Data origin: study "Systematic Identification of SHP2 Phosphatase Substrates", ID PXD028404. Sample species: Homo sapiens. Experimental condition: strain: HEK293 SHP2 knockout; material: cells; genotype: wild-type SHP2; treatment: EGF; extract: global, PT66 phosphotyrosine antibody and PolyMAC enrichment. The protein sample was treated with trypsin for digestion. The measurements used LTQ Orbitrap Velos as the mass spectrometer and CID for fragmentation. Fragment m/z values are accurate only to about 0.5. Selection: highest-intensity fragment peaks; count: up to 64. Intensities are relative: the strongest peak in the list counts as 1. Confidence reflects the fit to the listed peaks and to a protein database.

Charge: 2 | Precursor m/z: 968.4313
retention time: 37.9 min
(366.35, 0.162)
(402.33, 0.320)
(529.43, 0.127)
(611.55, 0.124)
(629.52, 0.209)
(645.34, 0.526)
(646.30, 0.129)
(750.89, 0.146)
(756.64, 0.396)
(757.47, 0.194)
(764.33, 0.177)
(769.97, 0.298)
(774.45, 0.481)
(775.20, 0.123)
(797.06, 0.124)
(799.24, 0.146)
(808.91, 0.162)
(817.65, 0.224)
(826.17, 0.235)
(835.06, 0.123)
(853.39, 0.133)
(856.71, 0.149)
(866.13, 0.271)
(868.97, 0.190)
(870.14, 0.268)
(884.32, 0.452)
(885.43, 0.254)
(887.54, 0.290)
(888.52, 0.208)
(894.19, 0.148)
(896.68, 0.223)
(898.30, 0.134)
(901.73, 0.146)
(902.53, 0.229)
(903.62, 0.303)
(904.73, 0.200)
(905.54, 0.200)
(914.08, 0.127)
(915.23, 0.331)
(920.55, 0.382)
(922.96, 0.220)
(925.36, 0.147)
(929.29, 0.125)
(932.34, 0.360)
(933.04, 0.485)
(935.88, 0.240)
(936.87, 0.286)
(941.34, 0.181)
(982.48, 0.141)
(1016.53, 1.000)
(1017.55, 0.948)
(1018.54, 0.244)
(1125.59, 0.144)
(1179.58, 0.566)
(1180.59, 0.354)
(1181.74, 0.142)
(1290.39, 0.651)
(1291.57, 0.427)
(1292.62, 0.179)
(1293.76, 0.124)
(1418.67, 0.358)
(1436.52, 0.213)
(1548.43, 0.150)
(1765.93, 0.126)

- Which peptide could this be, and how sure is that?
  {"VADLTEQYNEQY(+79.97)GAVR": "95%"}

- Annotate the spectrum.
  402.33: y4; 629.52: b6; 645.34: y5; 646.30: y5 isotope; 757.47: b7; 826.17: y13++; 902.53: y7 or b8-H2O; 920.55: b8; 1016.53: y8; 1179.58: y9; 1180.59: y9 isotope; 1436.52: y11; 1765.93: y14

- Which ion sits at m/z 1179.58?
  The peak at m/z 1179.58 comes from y9, that is, the last 9 residues (YNEQYGAVR), charge 1+.

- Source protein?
  RNA-binding protein 4 (RBM4, Q9BWF3), residues 183 to 198.